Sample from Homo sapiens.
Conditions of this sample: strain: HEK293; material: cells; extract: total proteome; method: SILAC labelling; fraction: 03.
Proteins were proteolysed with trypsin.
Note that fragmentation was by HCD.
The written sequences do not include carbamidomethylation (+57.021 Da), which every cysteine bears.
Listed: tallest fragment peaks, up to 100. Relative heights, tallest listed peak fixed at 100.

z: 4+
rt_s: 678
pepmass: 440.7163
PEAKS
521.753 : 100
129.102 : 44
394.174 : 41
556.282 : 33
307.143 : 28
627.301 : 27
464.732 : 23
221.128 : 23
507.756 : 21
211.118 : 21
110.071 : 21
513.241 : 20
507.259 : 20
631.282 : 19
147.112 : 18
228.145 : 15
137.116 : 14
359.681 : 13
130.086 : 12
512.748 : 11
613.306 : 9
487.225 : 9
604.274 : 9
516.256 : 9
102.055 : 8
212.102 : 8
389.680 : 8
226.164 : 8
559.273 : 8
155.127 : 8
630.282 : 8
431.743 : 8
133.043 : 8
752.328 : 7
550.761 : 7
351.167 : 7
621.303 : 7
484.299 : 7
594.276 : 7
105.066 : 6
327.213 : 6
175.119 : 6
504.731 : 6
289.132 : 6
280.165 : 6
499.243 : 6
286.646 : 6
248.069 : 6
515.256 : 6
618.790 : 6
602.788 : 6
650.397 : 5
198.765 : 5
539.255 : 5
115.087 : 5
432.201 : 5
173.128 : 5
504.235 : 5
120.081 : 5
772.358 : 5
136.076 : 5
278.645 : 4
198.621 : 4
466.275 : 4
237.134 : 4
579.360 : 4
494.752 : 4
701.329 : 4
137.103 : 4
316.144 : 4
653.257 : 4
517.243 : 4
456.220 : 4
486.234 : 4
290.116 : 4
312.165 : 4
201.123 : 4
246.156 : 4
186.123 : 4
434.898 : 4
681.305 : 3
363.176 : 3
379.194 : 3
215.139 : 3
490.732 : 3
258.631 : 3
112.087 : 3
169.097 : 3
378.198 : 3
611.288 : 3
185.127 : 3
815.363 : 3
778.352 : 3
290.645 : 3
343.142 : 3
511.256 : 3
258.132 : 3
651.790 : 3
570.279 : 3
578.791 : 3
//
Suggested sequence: ARVNDSERNPNLSCK - very strong
Modifications: only the fixed ones | Chemical formula: C69H118N26O26S | Monoisotopic mass: 1758.8431 Da | Intensity explained: 63% | Cleavages seen: 12 of 14 | Source protein: Zinc finger TRAF-type-containing protein 1 (ZFTRAF1, P0DTL6) | Protein's organism: Homo sapiens | Neutral mass: 1758.836 Da
Assignments: imm(E) (102.055), imm(R-NH3) (112.087), y1-H2O (129.102), y1-NH3 (130.086), imm(C(cam)) (133.043), y1 (147.112), internal-LS-CO (173.128), internal-LS (201.123), b2-NH3 (211.118), internal-NP (212.102), b2 (228.145), internal-SC (248.069), b5++ (278.645), y2-H2O (289.132), y2-NH3 (290.116), y2 (307.143), b3 (327.213), y6-NH3++ (351.167), y6++ (359.681), y3 (394.174), b8-NH3++ (456.220), b8++ (464.732), y8-NH3++ (486.234), internal-SERN (487.225), y8++ (494.752), y4 (507.259), b9-H2O++ (512.748), b9-NH3++ (513.241), b9++ (521.753), b5-NH3 (539.255), y9-NH3++ (550.761), b5 (556.282), y9++ (559.273), b10++ (570.279), y10-NH3++ (594.276), y10++ (602.788), y5-NH3 (604.274), b11-NH3++ (618.790), y5 (621.303), b11++ (627.301), y11-NH3++ (651.790), y6-NH3 (701.329), b7 (772.358), y7-NH3 (815.363)